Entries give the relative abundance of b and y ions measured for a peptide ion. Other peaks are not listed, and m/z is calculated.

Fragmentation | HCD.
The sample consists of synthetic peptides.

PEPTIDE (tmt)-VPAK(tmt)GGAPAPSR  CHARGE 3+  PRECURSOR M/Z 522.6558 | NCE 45
1. (175.119,490) = y1
2. (262.151,30) = y2
3. (329.239,690) = b1
4. (359.204,170) = y3
5. (427.797,30) = b4++
6. (430.241,40) = y4
7. (456.308,20) = b5++
8. (484.818,190) = b6++
9. (497.328,40) = b3
10. (520.337,350) = b7++
11. (527.294,250) = y5
12. (535.319,70) = y9++
13. (568.863,70) = b8++
14. (570.838,80) = y10++
15. (598.331,60) = y6
16. (604.382,160) = b9++
17. (619.364,1000) = y11++
18. (655.352,50) = y7
19. (712.374,200) = y8
20. (1237.721,40) = y11

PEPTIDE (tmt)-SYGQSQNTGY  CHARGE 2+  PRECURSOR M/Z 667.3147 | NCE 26
1. (182.081,170) = y1
2. (239.103,160) = y2
3. (317.202,50) = b1
4. (340.150,130) = y3
5. (454.193,70) = y4
6. (537.287,100) = b3
7. (582.252,20) = y5
8. (665.346,750) = b4
9. (669.284,30) = y6
10. (752.378,400) = b5
11. (880.436,1000) = b6
12. (994.479,640) = b7
13. (1095.527,190) = b8
14. (1152.548,120) = b9

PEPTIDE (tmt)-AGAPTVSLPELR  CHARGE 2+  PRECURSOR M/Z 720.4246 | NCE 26
1. (175.119,270) = y1
2. (288.203,1000) = y2
3. (301.207,260) = b1
4. (358.229,100) = b2
5. (429.266,800) = b3
6. (506.295,20) = y9++
7. (514.298,130) = y4
8. (627.382,90) = y5
9. (714.414,100) = y6
10. (726.435,130) = b6
11. (813.483,150) = y7
12. (926.551,380) = b8
13. (1011.583,630) = y9
14. (1139.642,240) = y11
15. (1152.646,570) = b10
16. (1265.730,110) = b11

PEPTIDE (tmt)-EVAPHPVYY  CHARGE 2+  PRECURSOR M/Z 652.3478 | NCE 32
1. (182.081,20) = y1
2. (345.145,260) = y2
3. (359.213,80) = b1
4. (382.219,1000) = b5++
5. (430.745,210) = b6++
6. (444.213,10) = y3
7. (458.281,140) = b2
8. (480.279,510) = b7++
9. (529.318,760) = b3
10. (541.266,180) = y4
11. (561.811,140) = b8++
12. (626.371,330) = b4
13. (763.430,950) = b5
14. (775.377,20) = y6

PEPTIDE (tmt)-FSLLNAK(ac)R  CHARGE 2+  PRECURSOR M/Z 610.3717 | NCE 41
1. (175.119,1000) = y1
2. (345.224,110) = y2
3. (377.239,330) = b1
4. (416.262,130) = y3
5. (464.271,490) = b2
6. (530.305,130) = y4
7. (577.355,720) = b3
8. (643.389,150) = y5
9. (690.439,450) = b4
10. (756.473,140) = y6
11. (804.482,520) = b5
12. (843.505,420) = y7
13. (875.519,310) = b6

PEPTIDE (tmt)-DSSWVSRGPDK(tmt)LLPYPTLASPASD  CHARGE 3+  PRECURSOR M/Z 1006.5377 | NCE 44
1. (134.045,90) = y1
2. (221.077,380) = y2
3. (292.114,130) = y3
4. (345.197,380) = b1
5. (389.167,580) = y4
6. (432.229,140) = b2
7. (476.199,90) = y5
8. (519.261,280) = b3
9. (524.275,110) = b7++
10. (552.785,20) = b8++
11. (658.825,1000) = b10++
12. (705.341,340) = b4
13. (804.409,240) = b5
14. (837.454,440) = b11++
15. (891.441,90) = b6
16. (893.996,420) = b12++
17. (950.538,370) = b13++
18. (999.065,90) = b14++
19. (1047.542,60) = b7
20. (1080.596,110) = b15++
21. (1104.564,20) = b8
22. (1179.646,20) = b17++
23. (1316.643,340) = b10
24. (1900.069,20) = b13

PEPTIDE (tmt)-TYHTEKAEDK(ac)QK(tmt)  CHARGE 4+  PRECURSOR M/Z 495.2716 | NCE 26
1. (252.671,60) = y2++
2. (337.724,110) = y3++
3. (376.276,1000) = y1
4. (395.237,30) = y4++
5. (435.549,10) = b9+++
6. (492.251,410) = b10+++
7. (495.266,470) = b6++
8. (504.334,630) = y2
9. (530.785,140) = b7++
10. (534.937,140) = b11+++
11. (595.306,230) = b8++
12. (652.820,430) = b9++
13. (737.872,280) = b10++
14. (789.467,10) = y4

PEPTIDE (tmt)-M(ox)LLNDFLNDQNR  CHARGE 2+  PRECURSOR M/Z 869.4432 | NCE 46
1. (175.119,560) = y1
2. (289.162,110) = y2
3. (377.206,160) = b1
4. (417.220,1000) = y3
5. (490.290,50) = b2
6. (532.247,90) = y4
7. (603.374,20) = b3
8. (646.290,70) = y5
9. (717.417,10) = b4
10. (759.374,60) = y6
11. (832.444,60) = b5
12. (906.443,450) = y7
13. (1021.470,50) = y8
14. (1135.513,40) = y9
15. (1248.597,30) = y10
16. (1361.681,20) = y11

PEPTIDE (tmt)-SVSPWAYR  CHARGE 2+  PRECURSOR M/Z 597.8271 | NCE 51
1. (175.119,750) = y1
2. (317.202,690) = b1
3. (338.182,110) = y2
4. (409.219,70) = y3
5. (416.271,530) = b2
6. (503.303,1000) = b3
7. (595.299,20) = y4
8. (692.352,70) = y5
9. (779.383,20) = y6
10. (786.435,20) = b5